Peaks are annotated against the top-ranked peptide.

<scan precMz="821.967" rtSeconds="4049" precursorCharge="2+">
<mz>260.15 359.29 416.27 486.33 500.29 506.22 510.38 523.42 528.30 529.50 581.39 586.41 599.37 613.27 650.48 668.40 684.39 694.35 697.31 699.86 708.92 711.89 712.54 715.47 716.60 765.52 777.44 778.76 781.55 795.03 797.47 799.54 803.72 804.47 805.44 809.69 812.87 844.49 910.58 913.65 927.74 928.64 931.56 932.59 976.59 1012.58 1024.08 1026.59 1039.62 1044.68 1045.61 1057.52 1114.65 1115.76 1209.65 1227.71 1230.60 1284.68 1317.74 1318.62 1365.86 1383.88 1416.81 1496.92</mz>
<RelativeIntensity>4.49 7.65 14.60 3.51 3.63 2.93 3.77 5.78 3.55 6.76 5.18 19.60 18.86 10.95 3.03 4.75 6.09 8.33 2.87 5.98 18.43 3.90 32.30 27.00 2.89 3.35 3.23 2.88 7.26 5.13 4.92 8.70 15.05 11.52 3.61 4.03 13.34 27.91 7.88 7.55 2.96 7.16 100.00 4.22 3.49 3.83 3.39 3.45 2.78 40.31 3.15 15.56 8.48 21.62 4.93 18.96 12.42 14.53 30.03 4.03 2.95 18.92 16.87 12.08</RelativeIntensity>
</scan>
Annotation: y(2) 260.15, y(3) 359.29, y(4) 416.27, a(5) 500.29, b(5)-18 510.38, b(5) 528.30, y(5) 529.50, b(6)-18 581.39, y(6) 586.41, b(6) 599.37, a(7) 684.39, b(7)-18 694.35, y(14)(2+) 708.92, b(7) 712.54, y(7) 715.47, y(7) iso1 716.60, y(15)(2+) 765.52, b(8)-18 781.55, b(8) 799.54, prec-18(2+) 812.87, y(8) 844.49, b(9)-18 910.58, y(9)-18 913.65, b(9) 928.64, y(9) 931.56, y(9) iso1 932.59, y(10)-18 1026.59, b(10)-18 1039.62, y(10) 1044.68, y(10) iso1 1045.61, b(10) 1057.52, b(11) 1114.65, y(11) 1115.76, b(12)-18 1209.65, b(12) 1227.71, y(12) 1230.60, b(13) 1284.68, y(13) 1317.74, y(13) iso1 1318.62, b(14)-18 1365.86, b(14) 1383.88, y(14) 1416.81, b(15) 1496.92
Sequence: ILVSDALSEEGLGVLK
Estimated confidence: 99%
Close rivals: n/a
PTMs: none
Molecular formula: C73H127N17O25
Calculated monoisotopic mass: 1641.9189 Da

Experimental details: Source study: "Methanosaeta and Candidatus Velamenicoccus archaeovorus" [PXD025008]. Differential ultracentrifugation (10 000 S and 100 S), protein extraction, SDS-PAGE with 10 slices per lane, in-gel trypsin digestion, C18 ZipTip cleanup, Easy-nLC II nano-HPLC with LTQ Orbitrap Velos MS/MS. Recorded for this sample: run type: fraction series; organism: Methanosaeta and Candidatus Velamenicoccus archaeovorus (enrichment culture); material: cells; medium: methanogenic medium with limonene as carbon source; fraction: gel slice 02. The proteins underwent trypsin digestion. Tandem mass spectra were obtained on LTQ Orbitrap Velos by means of CID fragmentation. Fragment tolerance: 0.5 m/z.